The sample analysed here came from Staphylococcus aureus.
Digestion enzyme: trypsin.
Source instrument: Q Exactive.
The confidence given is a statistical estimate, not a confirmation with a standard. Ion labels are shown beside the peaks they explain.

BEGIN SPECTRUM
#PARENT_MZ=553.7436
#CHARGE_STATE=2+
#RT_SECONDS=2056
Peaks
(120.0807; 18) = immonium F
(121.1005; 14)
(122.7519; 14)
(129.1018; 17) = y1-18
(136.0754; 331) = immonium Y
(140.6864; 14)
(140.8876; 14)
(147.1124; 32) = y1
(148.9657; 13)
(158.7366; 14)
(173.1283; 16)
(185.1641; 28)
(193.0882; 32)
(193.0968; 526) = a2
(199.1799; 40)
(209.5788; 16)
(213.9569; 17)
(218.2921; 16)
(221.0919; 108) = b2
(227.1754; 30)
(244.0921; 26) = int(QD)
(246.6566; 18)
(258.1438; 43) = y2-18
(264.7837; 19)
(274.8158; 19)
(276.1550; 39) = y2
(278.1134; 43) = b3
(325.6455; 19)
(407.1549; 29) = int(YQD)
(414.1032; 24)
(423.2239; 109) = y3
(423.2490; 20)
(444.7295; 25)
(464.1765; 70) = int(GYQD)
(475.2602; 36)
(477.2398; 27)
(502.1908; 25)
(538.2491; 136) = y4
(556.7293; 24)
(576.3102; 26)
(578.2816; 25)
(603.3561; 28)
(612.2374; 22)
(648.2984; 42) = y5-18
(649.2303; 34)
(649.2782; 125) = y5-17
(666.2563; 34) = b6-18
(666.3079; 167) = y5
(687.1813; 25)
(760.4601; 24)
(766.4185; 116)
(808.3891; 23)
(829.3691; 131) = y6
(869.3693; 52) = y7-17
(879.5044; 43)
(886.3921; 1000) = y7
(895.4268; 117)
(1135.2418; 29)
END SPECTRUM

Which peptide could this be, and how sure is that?
GYGYQDFEK 99%

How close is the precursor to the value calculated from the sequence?
Theory gives m/z 553.7431; the error is then +0.9 ppm.